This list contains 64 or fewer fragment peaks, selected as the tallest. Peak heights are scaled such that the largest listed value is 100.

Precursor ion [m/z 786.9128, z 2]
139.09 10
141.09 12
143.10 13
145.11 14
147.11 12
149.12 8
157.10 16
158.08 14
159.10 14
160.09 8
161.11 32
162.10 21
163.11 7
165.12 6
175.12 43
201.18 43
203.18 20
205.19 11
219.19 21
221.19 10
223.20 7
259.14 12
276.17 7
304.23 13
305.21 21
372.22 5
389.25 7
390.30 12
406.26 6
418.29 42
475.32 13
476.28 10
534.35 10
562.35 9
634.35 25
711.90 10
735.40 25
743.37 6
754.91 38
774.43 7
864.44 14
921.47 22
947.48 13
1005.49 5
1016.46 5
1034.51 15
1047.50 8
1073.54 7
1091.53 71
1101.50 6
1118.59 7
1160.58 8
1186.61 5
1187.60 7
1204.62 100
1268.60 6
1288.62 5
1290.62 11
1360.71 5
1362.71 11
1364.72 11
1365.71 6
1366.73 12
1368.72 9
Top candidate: [+304.2054]-LGSM[+15.9949]ETGTSLTR (confidence 99%)
Modified residues: an iTRAQ 8-plex tag on the N-terminus and oxidation on M4 | Molecular formula: C57[13C]7H113N18[15N]O24S | Explained intensity: 40% | Bond coverage: 10 of 11 | Protein match: Tripeptidyl-peptidase 2 (PHATRDRAFT_26948, B7FXC9) | Neutral mass: 1571.811 Da | Residues whose order the peaks leave open: G7-T8
Ion assignments:
139.09 10 unassigned
141.09 12 unassigned
143.10 13 unassigned
145.11 14 unassigned
147.11 12 unassigned
149.12 8 unassigned
157.10 16 unassigned
158.08 14 unassigned
159.10 14 unassigned
160.09 8 unassigned
161.11 32 unassigned
162.10 21 unassigned
163.11 7 unassigned
165.12 6 unassigned
175.12 43 y1
201.18 43 unassigned
203.18 20 unassigned
205.19 11 unassigned
219.19 21 unassigned
221.19 10 unassigned
223.20 7 unassigned
259.14 12 y2-17
276.17 7 y2
304.23 13 unassigned
305.21 21 unassigned
372.22 5 y3-17
389.25 7 y3
390.30 12 a1
406.26 6 unassigned
418.29 42 b1
475.32 13 b2
476.28 10 y4
534.35 10 a3
562.35 9 b3
634.35 25 y6
711.90 10 unassigned
735.40 25 y7
743.37 6 unassigned
754.91 38 precursor-64^2+
774.43 7 b5-64
864.44 14 y8
921.47 22 b6-18
947.48 13 y9-64
1005.49 5 unassigned
1016.46 5 unassigned
1034.51 15 y10-64
1047.50 8 unassigned
1073.54 7 unassigned
1091.53 71 y11-64
1101.50 6 unassigned
1118.59 7 unassigned
1160.58 8 unassigned
1186.61 5 unassigned
1187.60 7 unassigned
1204.62 100 unassigned
1268.60 6 unassigned
1288.62 5 unassigned
1290.62 11 unassigned
1360.71 5 unassigned
1362.71 11 unassigned
1364.72 11 unassigned
1365.71 6 unassigned
1366.73 12 unassigned
1368.72 9 unassigned

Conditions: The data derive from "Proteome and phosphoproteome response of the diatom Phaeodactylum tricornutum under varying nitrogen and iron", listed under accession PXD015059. Sample origin: Phaeodactylum tricornutum. Sample details: material: cells. The protease here was trypsin. Measured on LTQ Orbitrap Velos.